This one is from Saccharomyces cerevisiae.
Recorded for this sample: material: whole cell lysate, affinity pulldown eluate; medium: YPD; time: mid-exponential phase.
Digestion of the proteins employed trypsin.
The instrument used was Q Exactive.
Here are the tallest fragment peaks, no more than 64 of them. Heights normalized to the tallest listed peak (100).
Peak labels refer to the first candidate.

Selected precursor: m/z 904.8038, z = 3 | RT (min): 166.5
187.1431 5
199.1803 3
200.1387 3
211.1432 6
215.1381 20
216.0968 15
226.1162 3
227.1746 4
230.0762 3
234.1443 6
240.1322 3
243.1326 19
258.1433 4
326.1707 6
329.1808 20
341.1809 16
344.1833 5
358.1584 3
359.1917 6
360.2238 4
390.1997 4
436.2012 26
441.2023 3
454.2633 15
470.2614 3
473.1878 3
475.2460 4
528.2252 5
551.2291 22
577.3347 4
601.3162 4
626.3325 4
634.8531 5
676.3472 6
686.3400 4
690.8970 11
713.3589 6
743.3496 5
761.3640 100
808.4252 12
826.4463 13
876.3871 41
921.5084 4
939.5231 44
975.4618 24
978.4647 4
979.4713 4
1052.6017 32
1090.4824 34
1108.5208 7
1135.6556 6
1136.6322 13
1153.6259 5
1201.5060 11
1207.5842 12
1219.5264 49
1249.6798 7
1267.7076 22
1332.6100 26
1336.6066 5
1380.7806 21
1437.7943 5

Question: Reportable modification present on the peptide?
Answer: Nope.

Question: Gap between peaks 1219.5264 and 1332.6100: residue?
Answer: gap=113.0836; residue=leucine or isoleucine (L/I); residue mass=113.0841

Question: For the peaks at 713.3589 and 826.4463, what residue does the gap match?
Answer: Observed difference: 113.0874. Matching residue: leucine or isoleucine (L/I). Residue mass: 113.0841.

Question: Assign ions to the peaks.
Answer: 234.1443 [y2+] | 436.2012 [y4+] | 551.2291 [y5+] | 761.3640 [y7+] | 876.3871 [y8+] | 975.4618 [y9+] | 1090.4824 [y10+] | 1219.5264 [y11+] | 1332.6100 [y12+] | 243.1326 [b2+] | 390.1997 [b3+] | 626.3325 [b5+] | 713.3589 [b6+] | 826.4463 [b7+] | 939.5231 [b8+] | 470.2614 [b8++] | 1052.6017 [b9+] | 577.3347 [b10++] | 1267.7076 [b11+] | 1380.7806 [b12+] | 690.8970 [b12++] | 743.3496 [y7-H2O+] | 1201.5060 [y11-H2O+] | 808.4252 [b7-H2O+] | 921.5084 [b8-H2O+] | 1135.6556 [b10-H2O+] | 1249.6798 [b11-H2O+] | 215.1381 [a2+] | 199.1803 [LL-CO internal] | 211.1432 [PI internal] | 216.0968 [TN internal] | 227.1746 [LL internal] | 326.1707 [DPI internal] | 329.1808 [ITN internal] | 358.1584 [LED internal] | 528.2252 [PIDSD internal]

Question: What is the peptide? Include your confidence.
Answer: LEFVHSLLITNLLEDVDPIDSDSK (99%)

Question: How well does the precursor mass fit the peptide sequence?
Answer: -0.4 ppm, based on a calculated m/z of 904.8041.

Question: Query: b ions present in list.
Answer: b2, b3, b5, b6, b7, b8, b9, b10, b11 and b12.

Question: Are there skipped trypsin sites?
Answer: It has none.